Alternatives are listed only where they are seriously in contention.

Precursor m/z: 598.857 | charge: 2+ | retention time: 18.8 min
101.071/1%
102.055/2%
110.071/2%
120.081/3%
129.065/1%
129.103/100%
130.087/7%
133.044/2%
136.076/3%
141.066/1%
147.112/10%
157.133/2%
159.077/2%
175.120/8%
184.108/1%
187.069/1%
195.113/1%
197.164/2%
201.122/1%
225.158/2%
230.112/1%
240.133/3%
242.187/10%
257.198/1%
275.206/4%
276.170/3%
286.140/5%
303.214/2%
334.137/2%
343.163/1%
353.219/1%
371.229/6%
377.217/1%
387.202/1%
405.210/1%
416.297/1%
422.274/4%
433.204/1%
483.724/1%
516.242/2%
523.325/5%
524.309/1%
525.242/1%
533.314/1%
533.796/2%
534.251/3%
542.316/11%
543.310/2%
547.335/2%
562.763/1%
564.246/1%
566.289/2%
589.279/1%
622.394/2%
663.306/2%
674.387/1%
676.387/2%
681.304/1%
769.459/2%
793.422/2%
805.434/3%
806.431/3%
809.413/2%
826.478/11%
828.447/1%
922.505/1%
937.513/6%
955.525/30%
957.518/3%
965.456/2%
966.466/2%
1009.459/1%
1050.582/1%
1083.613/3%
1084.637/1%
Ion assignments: 102.055 = imm. E, 120.081 = imm. F, 129.103 = y1-H2O, 130.087 = y1-NH3, 147.112 = y1, 225.158 = b2-NH3, 242.187 = b2, 257.198 = y2-H2O, 275.206 = y2, 353.219 = b3-H2O, 371.229 = b3, 377.217 = TFK internal, 422.274 = y3, 523.325 = y4, 533.314 = y9-H2O^2+, 533.796 = y9-NH3^2+, 542.316 = y9^2+, 622.394 = y5, 674.387 = b6, 769.459 = y6, 826.478 = y7, 922.505 = b8, 937.513 = y8-H2O, 955.525 = y8, 1050.582 = b9, 1083.613 = y9
Best candidate: IKEGFVTFKK (99%)
PTMs: none | Explained intensity: 71% | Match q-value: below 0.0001 | Neutral mass: 1195.699 Da | Stretches of unproven order: none

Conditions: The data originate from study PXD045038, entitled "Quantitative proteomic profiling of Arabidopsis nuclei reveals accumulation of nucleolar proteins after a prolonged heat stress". organism=Arabidopsis thaliana. Conditions of this sample: strain: Col-0; material: seedling nuclei; time: 15-day-old seedlings; medium: MS medium with 1% sucrose; extract: nuclear protein extract. Proteins were digested with trypsin. Analysis was carried out on Q Exactive Plus.